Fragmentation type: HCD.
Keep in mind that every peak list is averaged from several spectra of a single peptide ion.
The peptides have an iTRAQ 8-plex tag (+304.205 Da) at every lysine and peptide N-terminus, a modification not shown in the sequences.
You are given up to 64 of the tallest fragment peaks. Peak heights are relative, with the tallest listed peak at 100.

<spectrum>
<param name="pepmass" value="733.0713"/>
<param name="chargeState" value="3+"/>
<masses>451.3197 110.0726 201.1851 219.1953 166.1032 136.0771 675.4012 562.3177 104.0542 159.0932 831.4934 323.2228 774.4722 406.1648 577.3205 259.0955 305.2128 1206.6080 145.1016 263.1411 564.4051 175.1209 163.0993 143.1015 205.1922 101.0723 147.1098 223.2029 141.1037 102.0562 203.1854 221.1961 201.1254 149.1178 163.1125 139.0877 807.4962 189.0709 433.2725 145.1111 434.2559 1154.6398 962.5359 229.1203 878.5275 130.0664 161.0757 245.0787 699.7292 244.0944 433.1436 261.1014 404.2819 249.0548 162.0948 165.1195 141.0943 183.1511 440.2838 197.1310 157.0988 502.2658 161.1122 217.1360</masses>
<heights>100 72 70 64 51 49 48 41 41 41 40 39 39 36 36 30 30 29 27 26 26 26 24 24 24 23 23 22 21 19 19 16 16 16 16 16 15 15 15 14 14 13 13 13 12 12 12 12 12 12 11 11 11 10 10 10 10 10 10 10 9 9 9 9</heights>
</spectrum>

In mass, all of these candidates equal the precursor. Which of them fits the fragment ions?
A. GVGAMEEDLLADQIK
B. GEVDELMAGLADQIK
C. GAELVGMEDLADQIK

Option C. How many b and y ions match? 5 for A, 5 for B and 11 for C.

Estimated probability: 0.99
Assigned peaks: 451.3197 is y1, 564.4051 is y2, 807.4962 is y4, 878.5275 is y5, 433.2725 is b2, 562.3177 is b3, 675.4012 is b4, 774.4722 is b5, 831.4934 is b6, 962.5359 is b7, 1206.6080 is b9, 433.1436 is GMED internal, 101.0723 is imm. Q, 102.0562 is imm. E, 104.0542 is imm. M, 305.2128 is cleaved tag